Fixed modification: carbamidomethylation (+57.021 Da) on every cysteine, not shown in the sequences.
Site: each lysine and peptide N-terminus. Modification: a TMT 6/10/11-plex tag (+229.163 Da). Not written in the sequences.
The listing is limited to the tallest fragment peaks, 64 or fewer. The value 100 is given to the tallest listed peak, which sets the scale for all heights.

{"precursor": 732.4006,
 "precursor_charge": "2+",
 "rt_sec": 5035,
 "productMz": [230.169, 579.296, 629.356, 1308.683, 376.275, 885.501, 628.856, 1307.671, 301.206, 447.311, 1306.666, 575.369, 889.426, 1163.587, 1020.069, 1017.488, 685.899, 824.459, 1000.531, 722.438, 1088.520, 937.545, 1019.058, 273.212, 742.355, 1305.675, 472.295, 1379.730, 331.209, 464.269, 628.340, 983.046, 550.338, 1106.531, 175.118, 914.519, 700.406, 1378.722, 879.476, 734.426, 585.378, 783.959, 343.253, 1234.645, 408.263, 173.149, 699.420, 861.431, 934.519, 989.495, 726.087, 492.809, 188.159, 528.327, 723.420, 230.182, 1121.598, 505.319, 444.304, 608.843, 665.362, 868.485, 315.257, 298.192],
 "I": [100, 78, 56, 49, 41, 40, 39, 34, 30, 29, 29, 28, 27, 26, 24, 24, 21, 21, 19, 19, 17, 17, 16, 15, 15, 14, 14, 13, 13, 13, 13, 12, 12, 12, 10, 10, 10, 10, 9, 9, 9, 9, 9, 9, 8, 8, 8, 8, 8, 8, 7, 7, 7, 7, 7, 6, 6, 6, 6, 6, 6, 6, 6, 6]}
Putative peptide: AYDYFQAK
Estimated confidence: 0.99
Next best: -
Elemental formula: C64[13C]8H104N12[15N]2O18
Mass error: +0.3 ppm
Backbone bonds with an ion: 7 of 7
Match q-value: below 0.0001
Protein: PDZ domain-containing protein (PDZK1, A0ABI7ZKX1)
Organism: Felis catus
Measured neutral mass: 1462.787 Da
Residues the ladder does not order: none
Marked peaks: 376.275 is y(1)+; 447.311 is y(2)+; 575.369 is y(3)+; 722.438 is y(4)+; 885.501 is y(5)+; 1000.531 is y(6)+; 1163.587 is y(7)+; 301.206 is b(1)+; 464.269 is b(2)+; 579.296 is b(3)+; 742.355 is b(4)+; 889.426 is b(5)+; 1017.488 is b(6)+; 1088.520 is b(7)+; 273.212 is a(1)+; 861.431 is a(5)+; 989.495 is a(6)+; 230.169 is intact tag
Probable second peptide in the scan: LELNVDSSK, 2+, precursor 731.93. Ions: 472.295 is b(2)+; 550.338 is y(3)+; 585.378 is b(3)+; 665.362 is y(4)+; 699.420 is b(4)+

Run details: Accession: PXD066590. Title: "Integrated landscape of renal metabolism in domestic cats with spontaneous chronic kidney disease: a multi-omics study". The material is from Felis catus. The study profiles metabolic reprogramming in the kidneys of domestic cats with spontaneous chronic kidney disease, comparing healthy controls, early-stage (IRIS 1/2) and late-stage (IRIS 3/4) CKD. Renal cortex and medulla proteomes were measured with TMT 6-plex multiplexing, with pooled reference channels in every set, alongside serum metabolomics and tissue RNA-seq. Recorded for this sample: material: kidney cortex. For digestion, trypsin was used. Acquisition instrument: Orbitrap Fusion Lumos.